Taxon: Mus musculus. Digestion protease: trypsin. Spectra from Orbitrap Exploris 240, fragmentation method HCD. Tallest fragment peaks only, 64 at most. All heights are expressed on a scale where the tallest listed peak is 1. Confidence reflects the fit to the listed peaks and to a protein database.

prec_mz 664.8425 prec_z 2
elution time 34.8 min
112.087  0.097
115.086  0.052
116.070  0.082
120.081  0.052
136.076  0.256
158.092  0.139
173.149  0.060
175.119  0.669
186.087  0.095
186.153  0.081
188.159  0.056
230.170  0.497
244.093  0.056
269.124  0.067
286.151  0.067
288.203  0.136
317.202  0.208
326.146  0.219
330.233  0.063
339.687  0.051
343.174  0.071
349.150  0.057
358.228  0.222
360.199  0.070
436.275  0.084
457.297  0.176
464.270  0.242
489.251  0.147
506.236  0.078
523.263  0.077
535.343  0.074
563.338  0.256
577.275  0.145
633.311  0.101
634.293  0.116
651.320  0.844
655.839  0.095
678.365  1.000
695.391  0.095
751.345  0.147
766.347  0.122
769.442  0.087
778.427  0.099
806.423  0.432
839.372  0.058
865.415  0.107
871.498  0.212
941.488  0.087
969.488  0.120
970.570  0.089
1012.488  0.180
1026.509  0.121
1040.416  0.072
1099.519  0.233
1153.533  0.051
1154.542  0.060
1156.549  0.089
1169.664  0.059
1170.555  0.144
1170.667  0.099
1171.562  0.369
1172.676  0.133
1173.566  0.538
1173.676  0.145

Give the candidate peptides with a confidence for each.
(tmt)-SFVDQYGQR
Certainty: near certain

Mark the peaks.
112.09 → immonium R-17
120.08 → immonium F
136.08 → immonium Y
158.09 → y_1-17
175.12 → y_1
186.09 → int(GQ)
230.17 → intact tag
244.09 → int(DQ)
286.15 → y_2-17
317.20 → b_1
343.17 → y_3-17
349.15 → int(QYG)
360.20 → y_3
436.28 → a_2
464.27 → b_2
506.24 → y_4-17
523.26 → y_4
535.34 → a_3
563.34 → b_3
634.29 → y_5-17
651.32 → y_5
655.84 → precursor-18^2
678.37 → b_4
766.35 → y_6
778.43 → a_5
806.42 → b_5
865.42 → y_7
941.49 → a_6
969.49 → b_6
1012.49 → y_8
1026.51 → b_7
Likely also present: (tmt)-GSDFDC(cam)ELR (2+, m/z 664.31): y_2 288.20, b_3 489.25, y_4 577.28, b_5 751.35, y_6 839.37, b_7 1040.42